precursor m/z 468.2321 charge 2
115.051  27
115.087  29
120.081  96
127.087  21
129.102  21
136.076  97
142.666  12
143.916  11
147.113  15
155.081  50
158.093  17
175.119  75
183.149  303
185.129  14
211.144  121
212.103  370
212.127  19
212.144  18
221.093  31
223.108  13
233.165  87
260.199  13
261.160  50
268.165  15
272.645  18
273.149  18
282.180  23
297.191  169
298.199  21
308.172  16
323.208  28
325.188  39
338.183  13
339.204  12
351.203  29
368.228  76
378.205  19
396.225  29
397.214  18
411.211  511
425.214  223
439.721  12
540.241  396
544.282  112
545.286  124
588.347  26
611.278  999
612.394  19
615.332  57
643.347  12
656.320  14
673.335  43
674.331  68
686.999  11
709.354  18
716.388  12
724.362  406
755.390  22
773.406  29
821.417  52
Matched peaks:
175.119,y1+ +R
338.183,y2+ +Y
425.214,y3+ +S
540.241,y4+ +D
611.278,y5+ +A
724.362,y6+ +L
821.417,y7+ +P
411.211,y7++
439.721,y8++ +G
115.051,b2+ +GG
212.103,b3+ +P
325.188,b4+ +L
396.225,b5+ +A
158.093,y1-NH3+
297.191,a4+
368.228,a5+
127.087,GP-CO internal
155.081,GP internal
183.149,PL-CO internal
185.129,LA internal
211.144,PL internal
268.165,GPL internal
282.180,PLA internal
339.204,GPLA internal
136.076,imm Y
Top candidate: GGPLADSYR [0.99]
Molecular formula: C40H62N12O14; Calculated monoisotopic mass: 934.4508 Da; Error: -1.3 ppm; Explained intensity: 78%; Cleavages seen: 8 of 8; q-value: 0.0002; Organism: Rattus norvegicus

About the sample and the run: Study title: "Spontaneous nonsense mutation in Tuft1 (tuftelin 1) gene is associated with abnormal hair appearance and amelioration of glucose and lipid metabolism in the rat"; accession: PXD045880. The sample analysed here came from Rattus norvegicus. Sample details: strain: BXH6 recombinant inbred; material: liver; genotype: wild type. Peptides were generated by digestion with trypsin. The mass spectrometer used was Orbitrap Exploris 480, with HCD as the fragmentation method.